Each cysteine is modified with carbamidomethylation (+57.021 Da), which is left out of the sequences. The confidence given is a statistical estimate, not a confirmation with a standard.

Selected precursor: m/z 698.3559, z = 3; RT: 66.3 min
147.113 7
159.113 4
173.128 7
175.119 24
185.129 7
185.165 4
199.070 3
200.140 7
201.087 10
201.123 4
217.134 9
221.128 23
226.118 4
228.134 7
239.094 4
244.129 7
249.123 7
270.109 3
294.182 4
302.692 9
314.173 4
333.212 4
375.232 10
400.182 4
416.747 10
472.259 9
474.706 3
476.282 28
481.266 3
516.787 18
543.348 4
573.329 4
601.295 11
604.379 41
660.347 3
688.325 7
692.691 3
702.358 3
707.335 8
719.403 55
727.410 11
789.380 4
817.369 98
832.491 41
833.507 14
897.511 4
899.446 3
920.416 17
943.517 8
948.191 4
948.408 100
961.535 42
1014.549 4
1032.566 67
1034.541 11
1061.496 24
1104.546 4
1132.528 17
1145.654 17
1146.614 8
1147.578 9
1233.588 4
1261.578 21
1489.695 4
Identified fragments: no ion series assigned
Call: unassigned

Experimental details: Species: Dreissena polymorpha. Cleaved with trypsin. The mass spectrometer was Q Exactive HF.